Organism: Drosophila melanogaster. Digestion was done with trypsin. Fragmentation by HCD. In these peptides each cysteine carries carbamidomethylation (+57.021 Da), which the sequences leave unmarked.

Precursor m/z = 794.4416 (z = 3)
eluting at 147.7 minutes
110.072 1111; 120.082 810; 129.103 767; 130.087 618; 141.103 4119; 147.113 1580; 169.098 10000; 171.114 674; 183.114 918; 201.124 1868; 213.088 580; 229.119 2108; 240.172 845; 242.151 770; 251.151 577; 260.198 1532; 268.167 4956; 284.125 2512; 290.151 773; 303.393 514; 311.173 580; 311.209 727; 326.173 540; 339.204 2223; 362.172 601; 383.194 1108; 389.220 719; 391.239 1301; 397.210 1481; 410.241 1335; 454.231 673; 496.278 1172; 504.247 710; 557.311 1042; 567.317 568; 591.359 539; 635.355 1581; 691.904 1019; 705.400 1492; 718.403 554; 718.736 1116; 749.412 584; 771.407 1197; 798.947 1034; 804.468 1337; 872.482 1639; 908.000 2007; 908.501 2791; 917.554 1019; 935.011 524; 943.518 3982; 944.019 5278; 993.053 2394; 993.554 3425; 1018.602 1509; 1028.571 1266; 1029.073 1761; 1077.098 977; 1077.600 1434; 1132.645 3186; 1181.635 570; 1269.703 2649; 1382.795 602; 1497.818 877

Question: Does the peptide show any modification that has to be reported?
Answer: Negative.

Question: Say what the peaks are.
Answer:
y1+ 147.11
y2+ 260.20
y3+ 391.24
y5+ 591.36
y6+ 705.40
y7+ 804.47
y8+ 917.55
y9+ 1018.60
y10+ 1132.65
y11+ 1269.70
y11++ 635.36
y12+ 1382.80
y12++ 691.90
y13+ 1497.82
y13++ 749.41
y14++ 798.95
y15++ 872.48
y16++ 908.00
y17++ 943.52
y18++ 993.05
y19++ 1028.57
y20++ 1077.10
y20+++ 718.40
b2+ 229.12
b3+ 326.17
b4+ 397.21
b5+ 496.28
b6+ 567.32
y1-H2O+ 129.10
y1-NH3+ 130.09
y17-NH3++ 935.01
a2+ 201.12
int(PA-CO) 141.10
int(PA) 169.10
int(AV) 171.11
int(DP) 213.09
int(AVA) 242.15
int(IH) 251.15
int(PAV) 268.17
int(DPA) 284.13
int(AAF) 290.15
int(PAVA) 339.20
int(FVD) 362.17
int(DPAV) 383.19
int(VAAF) 389.22
int(PAVAA) 410.24
int(PAVAAF) 557.31
H immonium 110.07
F immonium 120.08
y20+++ isotope 718.74
y16++ isotope 908.50
y17++ isotope 944.02
y18++ isotope 993.55
y19++ isotope 1029.07
y20++ isotope 1077.60

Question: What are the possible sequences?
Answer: IDPAVAAFVDIHNTLVNSLMIK - very high, 99%